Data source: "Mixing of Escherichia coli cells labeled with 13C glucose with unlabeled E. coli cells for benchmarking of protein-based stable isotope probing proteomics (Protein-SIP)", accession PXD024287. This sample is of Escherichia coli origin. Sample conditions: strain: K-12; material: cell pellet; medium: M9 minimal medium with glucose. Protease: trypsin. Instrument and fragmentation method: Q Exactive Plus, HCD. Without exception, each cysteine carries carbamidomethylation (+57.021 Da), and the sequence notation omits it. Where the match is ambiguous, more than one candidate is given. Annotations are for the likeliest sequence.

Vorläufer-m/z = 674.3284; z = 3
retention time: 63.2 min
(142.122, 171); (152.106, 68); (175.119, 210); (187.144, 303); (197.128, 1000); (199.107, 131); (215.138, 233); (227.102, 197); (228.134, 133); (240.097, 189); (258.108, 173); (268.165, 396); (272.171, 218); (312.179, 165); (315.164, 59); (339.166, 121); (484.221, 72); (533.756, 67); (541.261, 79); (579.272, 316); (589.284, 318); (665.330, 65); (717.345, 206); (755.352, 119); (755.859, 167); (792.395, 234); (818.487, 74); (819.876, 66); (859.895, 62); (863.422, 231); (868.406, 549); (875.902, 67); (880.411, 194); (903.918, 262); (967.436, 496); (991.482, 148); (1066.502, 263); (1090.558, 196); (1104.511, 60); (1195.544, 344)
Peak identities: {"175.119": "y1", "312.179": "y2", "589.284": "y4", "717.345": "y5", "880.411": "y6", "967.436": "y7", "484.221": "y7²⁺", "1066.502": "y8", "533.756": "y8²⁺", "1195.544": "y9", "755.352": "y12²⁺", "819.876": "y13²⁺", "868.406": "y14²⁺", "579.272": "y14³⁺", "903.918": "y15²⁺", "215.138": "b2", "859.895": "y14-NH3²⁺", "197.128": "b2-H2O", "268.165": "b3-H2O", "187.144": "a2", "199.107": "int. PE-CO", "227.102": "int. PE", "228.134": "int. NL", "315.164": "int. SNL", "541.261": "int. PESNL", "755.859": "y12²⁺ M+1"}
Proposed sequence: LTAPESNLEVSYQNYHR (firm)
Modified residues: none | Molecular formula: C88H133N25O30 | Theoretical neutral mass: 2019.9650 Da | Error: -0.8 ppm | Explained intensity: 76% | Cleavages seen: 12 of 16 | From protein: Protein YdgA (ydgA, P77804) | Location: 46-62 | Protein's organism: Escherichia coli | Measured neutral mass: 2019.963 Da | Order not shown by the fragments: L1-T2, S6-L8, N14-Y15